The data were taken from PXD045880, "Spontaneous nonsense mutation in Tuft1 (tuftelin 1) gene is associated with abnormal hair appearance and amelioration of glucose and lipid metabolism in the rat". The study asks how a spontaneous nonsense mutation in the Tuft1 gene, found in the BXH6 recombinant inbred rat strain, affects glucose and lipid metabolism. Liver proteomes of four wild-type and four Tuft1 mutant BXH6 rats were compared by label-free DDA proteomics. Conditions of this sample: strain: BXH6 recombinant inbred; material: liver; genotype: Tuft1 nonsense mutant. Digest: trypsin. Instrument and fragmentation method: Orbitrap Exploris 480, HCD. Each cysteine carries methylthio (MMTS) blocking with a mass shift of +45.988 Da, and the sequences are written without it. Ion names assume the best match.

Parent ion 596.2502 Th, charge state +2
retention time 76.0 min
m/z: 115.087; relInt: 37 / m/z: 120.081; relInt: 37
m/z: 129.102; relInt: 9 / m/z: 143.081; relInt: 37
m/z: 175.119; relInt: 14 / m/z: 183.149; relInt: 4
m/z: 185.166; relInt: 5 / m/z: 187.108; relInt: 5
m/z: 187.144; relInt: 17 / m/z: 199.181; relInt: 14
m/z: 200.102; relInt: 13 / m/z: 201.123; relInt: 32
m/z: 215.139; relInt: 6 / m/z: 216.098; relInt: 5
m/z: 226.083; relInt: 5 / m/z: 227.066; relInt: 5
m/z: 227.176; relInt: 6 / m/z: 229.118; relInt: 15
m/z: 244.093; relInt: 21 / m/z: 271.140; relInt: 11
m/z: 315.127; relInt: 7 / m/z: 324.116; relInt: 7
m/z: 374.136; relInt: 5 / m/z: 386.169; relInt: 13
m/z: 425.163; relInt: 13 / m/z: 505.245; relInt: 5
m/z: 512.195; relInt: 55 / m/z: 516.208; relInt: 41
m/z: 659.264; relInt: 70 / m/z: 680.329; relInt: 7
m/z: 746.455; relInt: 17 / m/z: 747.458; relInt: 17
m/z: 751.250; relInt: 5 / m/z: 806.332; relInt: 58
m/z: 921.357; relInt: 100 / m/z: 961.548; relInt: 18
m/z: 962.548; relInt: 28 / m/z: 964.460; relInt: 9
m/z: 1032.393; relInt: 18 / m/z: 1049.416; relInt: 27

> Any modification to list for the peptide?
None to report.

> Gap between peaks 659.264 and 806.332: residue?
Taking the difference yields 147.068, in agreement with phenylalanine (F), residue mass 147.068.

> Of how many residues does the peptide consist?
Peptide length = 10 residues.

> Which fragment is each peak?
115.087 is a2, 120.081 is F immonium, 143.081 is b2, 175.119 is y1, 200.102 is internal AQ, 216.098 is internal QD-28, 244.093 is internal QD, 271.140 is b3, 315.127 is internal AQD, 324.116 is y2, 386.169 is b4, 425.163 is y3, 512.195 is y4, 516.208 is b5-17, 659.264 is y5, 806.332 is y6, 921.357 is y7, 1032.393 is y8-17, 1049.416 is y8

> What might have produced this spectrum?
AAQDFFSTCR
Est. probability: 99%
Lower-ranked matches: none found

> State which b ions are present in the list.
b2, b3 and b4.

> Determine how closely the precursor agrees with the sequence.
The mass error is +0.8 ppm, as the calculated m/z is 596.2497.